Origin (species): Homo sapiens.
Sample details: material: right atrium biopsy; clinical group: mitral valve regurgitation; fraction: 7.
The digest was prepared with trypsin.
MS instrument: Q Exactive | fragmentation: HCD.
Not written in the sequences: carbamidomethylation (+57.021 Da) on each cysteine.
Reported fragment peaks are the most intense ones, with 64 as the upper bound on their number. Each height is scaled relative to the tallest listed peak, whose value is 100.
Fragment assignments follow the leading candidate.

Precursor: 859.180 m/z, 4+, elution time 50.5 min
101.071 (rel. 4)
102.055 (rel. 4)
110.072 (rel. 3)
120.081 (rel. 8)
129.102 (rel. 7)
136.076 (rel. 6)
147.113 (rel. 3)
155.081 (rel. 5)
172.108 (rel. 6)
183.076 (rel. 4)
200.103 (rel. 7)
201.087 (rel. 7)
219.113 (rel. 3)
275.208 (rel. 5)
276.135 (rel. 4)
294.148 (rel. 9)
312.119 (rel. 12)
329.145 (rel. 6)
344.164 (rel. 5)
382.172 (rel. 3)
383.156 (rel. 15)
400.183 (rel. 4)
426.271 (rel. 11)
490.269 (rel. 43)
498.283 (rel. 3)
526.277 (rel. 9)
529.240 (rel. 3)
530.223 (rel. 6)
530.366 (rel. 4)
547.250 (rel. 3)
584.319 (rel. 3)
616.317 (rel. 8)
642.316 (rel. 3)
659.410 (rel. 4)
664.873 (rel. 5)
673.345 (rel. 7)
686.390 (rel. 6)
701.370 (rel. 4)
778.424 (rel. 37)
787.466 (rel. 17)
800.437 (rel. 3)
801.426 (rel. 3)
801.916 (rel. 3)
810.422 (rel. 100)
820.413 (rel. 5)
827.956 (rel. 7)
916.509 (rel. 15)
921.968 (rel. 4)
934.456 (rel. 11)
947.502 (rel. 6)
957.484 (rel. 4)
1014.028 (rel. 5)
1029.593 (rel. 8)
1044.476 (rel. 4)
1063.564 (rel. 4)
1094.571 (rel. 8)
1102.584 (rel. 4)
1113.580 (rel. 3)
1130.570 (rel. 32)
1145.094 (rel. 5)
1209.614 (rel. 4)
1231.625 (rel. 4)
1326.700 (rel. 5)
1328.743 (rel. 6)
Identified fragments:
ion	m/z
a(1)	101.07
imm(E)	102.06
imm(H)	110.07
imm(F)	120.08
y(1)-H2O	129.10
imm(Y)	136.08
y(1)	147.11
a(2)	172.11
b(2)-NH3	183.08
b(2)	200.10
y(2)	275.21
b(3)-NH3	312.12
b(3)	329.15
b(4)-H2O	382.17
b(4)-NH3	383.16
b(4)	400.18
b(5)-H2O	529.24
b(5)-NH3	530.22
y(5)	530.37
b(5)	547.25
y(6)	659.41
y(13)++	664.87
y(8)	787.47
y(9)	916.51
y(17)++	921.97
y(18)++	957.48
y(19)++	1014.03
y(10)	1029.59
b(18)-H2O++	1044.48
y(20)++	1063.56
y(21)++	1145.09
y(22)++	1209.61
y(13)	1328.74
Assignment: QAEAFLNNQEYVLAHTEM(+15.99)PTTLEGAEAAIKK 99%
Mods: oxidation on M18
Molecular formula: C150H237N39O51S
Calculated mass: 3432.6871 Da
Share of listed intensity explained: 36%
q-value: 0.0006
Organism: Homo sapiens
Precursor neutral mass: 3432.691 Da
Order not fixed by the main ion series: Q1-A2, L6-Q9, H15-M18, P19-T21, G24-A25, A27-I29